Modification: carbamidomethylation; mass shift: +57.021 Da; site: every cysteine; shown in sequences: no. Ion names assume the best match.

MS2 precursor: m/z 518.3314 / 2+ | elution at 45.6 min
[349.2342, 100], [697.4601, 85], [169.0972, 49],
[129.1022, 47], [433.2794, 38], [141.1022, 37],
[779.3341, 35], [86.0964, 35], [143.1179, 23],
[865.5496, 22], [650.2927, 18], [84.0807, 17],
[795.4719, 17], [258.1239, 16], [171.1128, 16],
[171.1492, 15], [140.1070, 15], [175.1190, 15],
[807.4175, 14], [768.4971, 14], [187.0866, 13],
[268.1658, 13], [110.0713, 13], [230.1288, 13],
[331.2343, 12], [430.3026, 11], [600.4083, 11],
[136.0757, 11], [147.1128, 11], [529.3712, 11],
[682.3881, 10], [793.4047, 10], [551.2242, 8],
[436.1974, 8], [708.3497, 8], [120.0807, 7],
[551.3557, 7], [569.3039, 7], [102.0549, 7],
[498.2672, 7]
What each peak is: immonium K-17 at 84.0807, y1-18 at 129.1022, int(AP-28) at 141.1022, a2 at 143.1179, y1 at 147.1128, int(AP) at 169.0972, b2 at 171.1128, b3 at 268.1658, y2 at 331.2343, y6^2 at 349.2342, y3 at 430.3026, y8^2 at 433.2794, y4 at 529.3712, int(PAVVK(+56.03)) at 551.3557, y5 at 600.4083, y6 at 697.4601, y7 at 768.4971, y8 at 865.5496
Proposed peptide: VAPAPAVVK(+56.03)K [strong, 90%]
Chemical formula: C49H86N12O12
Mass error: -0.5 ppm
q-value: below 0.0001
Taxon: Homo sapiens

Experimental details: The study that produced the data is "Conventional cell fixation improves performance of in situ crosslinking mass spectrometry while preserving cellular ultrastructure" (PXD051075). Species in the dataset: Escherichia coli and Homo sapiens. Peptides were generated by digestion with trypsin. Instrument: Orbitrap Eclipse, HCD.